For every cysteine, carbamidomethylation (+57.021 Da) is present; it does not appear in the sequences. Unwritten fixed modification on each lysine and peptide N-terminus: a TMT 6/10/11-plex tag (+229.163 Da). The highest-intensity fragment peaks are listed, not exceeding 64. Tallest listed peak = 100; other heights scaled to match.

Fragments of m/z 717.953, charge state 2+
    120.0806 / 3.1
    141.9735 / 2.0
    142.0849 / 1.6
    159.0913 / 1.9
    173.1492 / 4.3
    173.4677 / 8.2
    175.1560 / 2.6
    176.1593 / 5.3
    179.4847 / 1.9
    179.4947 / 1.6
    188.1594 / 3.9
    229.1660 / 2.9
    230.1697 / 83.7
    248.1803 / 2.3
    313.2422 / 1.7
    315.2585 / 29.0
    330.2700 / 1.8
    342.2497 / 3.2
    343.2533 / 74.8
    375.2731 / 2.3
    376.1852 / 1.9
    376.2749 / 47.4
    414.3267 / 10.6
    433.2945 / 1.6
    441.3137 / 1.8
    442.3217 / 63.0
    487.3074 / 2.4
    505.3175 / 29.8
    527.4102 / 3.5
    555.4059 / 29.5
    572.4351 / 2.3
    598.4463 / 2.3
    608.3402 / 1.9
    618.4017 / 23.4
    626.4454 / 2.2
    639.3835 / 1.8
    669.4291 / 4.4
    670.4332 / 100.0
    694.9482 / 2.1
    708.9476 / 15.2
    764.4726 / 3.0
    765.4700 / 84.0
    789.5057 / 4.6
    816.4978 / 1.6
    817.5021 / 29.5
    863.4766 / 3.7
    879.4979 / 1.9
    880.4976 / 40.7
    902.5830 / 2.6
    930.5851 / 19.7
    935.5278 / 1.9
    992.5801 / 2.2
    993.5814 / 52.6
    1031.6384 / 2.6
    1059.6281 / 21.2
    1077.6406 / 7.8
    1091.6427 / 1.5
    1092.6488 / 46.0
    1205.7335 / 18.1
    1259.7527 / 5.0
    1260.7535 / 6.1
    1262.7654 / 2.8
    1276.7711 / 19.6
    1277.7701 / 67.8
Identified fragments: 376.2749 = y1 +K, 505.3175 = y2 +E, 618.4017 = y3 +L, 765.4700 = y4 +F, 880.4976 = y5 +D, 993.5814 = y6 +L, 1092.6488 = y7 +V, 343.2533 = b1 +L, 442.3217 = b2 +V, 555.4059 = b3 +L, 670.4332 = b4 +D, 817.5021 = b5 +F, 930.5851 = b6 +L, 1059.6281 = b7 +E, 487.3074 = y2-H2O, 863.4766 = y5-NH3, 315.2585 = a1, 414.3267 = a2, 527.4102 = a3, 789.5057 = a5, 1031.6384 = a7, 708.9476 = precursor-H2O^2, 376.1852 = internal LDF, 120.0806 = immonium F, 230.1697 = intact tag
Peptide call: LVLDFLEK, probability 0.99
Modifications: only the fixed ones
Theoretical neutral mass: 1433.8899 Da
Matched intensity: 80%
Backbone bonds with an ion: 7 of 7
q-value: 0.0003
Source protein: Alkaline phosphatase (CTHT_0027060, G0S6W0)
Observed mass: 1433.891 Da
Residues the ladder does not order: none

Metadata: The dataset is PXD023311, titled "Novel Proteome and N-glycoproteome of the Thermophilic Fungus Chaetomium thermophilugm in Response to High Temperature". Material from Thermochaetoides thermophila was analysed. Sample conditions: strain: CGMCC 3.17990; material: mycelium; medium: CCM medium; time: 3 days growth; temperature: 30, 50 and 55 °C mixed in one TMT set; fraction: 13. Proteolysis was carried out with trypsin. Acquisition: HCD on Q Exactive Plus.